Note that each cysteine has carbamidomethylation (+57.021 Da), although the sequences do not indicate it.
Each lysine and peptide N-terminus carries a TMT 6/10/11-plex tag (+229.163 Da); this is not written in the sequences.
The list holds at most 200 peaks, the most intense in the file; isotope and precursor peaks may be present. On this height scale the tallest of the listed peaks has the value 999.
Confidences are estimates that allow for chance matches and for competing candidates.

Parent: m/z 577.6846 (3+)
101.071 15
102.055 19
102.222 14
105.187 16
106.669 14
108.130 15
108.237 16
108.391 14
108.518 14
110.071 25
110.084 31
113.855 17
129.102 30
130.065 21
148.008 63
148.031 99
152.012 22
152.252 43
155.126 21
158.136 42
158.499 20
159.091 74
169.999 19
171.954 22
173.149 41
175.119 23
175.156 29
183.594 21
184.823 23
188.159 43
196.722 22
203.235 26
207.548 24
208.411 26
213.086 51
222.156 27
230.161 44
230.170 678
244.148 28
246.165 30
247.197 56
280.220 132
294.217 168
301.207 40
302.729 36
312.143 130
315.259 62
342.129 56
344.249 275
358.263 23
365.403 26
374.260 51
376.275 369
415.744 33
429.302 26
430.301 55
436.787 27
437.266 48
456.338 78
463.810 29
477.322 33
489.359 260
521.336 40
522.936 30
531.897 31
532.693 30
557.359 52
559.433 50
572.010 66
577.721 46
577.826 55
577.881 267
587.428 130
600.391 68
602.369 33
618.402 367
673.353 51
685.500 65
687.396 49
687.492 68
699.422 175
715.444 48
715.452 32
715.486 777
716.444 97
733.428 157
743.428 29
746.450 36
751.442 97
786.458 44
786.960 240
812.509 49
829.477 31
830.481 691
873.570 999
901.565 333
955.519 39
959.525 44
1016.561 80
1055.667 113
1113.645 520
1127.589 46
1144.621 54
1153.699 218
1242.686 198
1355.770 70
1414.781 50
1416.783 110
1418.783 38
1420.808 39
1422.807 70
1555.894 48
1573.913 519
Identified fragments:
- y1, 376.275
- y2, 489.359
- y3, 618.402
- y4, 733.428
- y5, 830.481
- y5^2, 415.744
- y6, 1016.561
- y7, 1144.621
- b1, 587.428
- b1^2, 294.217
- b2, 715.486
- b3, 901.565
- b5, 1113.645
- b6, 1242.686
- b7, 1355.770
- y1-H2O, 358.263
- y3-H2O, 600.391
- y7-NH3, 1127.589
- a1, 559.433
- a2, 687.492
- a3, 873.570
- prec-NH3^3, 572.010
- int(PD), 213.086
- int(PDE), 342.129
- Q immonium, 101.071
- E immonium, 102.055
- W immonium, 159.091
- intact tag, 230.170
Call: KQWPDELK
Probability correct: 0.99
Error: -0.9 ppm
Intensity explained: 56%
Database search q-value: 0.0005
Residues whose order the peaks leave open: none

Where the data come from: Proteins were subjected to digestion with trypsin. MS/MS acquired on Orbitrap Fusion Lumos.